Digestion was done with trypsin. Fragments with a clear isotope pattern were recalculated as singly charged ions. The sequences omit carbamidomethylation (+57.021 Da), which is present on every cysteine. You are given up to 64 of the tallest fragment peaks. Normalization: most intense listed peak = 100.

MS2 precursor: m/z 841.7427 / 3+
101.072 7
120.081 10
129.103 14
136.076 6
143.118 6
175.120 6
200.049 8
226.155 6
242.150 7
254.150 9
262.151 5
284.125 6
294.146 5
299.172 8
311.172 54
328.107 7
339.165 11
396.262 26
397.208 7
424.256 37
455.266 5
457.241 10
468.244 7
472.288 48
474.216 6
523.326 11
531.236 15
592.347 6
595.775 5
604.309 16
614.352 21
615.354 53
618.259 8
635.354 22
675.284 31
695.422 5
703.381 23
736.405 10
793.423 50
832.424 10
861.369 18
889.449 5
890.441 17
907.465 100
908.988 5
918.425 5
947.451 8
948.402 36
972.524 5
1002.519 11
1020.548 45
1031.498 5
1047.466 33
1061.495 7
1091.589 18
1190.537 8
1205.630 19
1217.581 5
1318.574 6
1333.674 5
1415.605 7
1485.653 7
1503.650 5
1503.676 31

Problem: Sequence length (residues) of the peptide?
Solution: 23 residues long.

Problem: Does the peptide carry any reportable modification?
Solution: Negative.

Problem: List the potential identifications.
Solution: KEGAAFVEDNEQNALNGTYPLSR (prob. 99%)

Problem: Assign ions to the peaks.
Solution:
  907.47 y8
  793.42 y7
  472.29 y4
  1020.55 y9
  1503.68 b14
  703.38 b7
  635.35 y5
  1205.63 y11
  1091.59 y10
  890.44 y8-17
  604.31 b6
  120.08 F immonium
  457.24 b5
  832.42 b8
  736.41 y6
  947.45 b9
  1190.54 b11
  299.17 int(NAL)
  1485.65 b14-18
  1415.61 b13-17
  1061.50 b10
  101.07 Q immonium
  136.08 Y immonium
  175.12 y1
  262.15 y2
  889.45 y8-18
  455.27 y4-17
  294.15 b6-17^2+
  595.78 b11^2+

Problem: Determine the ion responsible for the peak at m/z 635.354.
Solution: Ion: y5. m/z: 635.354. Corresponds to the last 5 residues (YPLSR), charge 1+.

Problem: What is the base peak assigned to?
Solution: m/z 907.465 is labelled y8, which refers to the last 8 residues (NGTYPLSR), charge 1+.

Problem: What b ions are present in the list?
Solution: b5, b6, b7, b8, b9, b10, b11 and b14.

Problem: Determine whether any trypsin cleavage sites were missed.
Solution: It contains 1, located after K1.